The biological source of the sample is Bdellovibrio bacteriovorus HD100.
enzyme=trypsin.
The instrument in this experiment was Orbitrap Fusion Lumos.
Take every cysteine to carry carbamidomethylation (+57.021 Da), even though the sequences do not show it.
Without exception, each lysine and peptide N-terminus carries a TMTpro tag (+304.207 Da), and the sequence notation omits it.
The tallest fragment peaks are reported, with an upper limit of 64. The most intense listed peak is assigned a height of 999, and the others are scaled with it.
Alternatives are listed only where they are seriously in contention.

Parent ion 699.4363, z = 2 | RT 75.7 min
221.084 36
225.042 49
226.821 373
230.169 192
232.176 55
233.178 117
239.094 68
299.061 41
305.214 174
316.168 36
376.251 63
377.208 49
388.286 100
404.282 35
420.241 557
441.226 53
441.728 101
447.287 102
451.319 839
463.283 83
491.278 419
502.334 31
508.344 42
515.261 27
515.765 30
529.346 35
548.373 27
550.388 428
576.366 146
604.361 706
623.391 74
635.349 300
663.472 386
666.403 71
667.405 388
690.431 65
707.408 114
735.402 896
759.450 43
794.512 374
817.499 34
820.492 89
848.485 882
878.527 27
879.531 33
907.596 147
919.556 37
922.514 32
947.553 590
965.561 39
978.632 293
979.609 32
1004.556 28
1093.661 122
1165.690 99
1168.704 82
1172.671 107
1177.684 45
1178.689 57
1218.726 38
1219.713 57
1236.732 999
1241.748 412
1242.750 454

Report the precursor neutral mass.
1396.858 Da; that is (m/z − 1.00728) times 2.

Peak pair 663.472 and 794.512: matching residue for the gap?
The residue matching the gap of 131.040 is methionine (M), residue mass 131.040.

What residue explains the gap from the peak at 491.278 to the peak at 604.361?
With a residue mass of 113.084, leucine or isoleucine (L/I) matches the gap of 113.083.

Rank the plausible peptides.
  DALMLVK (firm)

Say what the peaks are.
mz,ion
305.214,tag ion
316.168,internal ALM
420.241,b1
451.319,y1
463.283,a2
491.278,b2
550.388,y2
576.366,a3
604.361,b3
663.472,y3
690.431,prec-H2O++
707.408,a4
735.402,b4
794.512,y4
820.492,a5
848.485,b5
907.596,y5
919.556,a6
947.553,b6
978.632,y6

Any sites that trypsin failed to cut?
No missed sites.

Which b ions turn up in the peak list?
b1, b2, b3, b4, b5 and b6.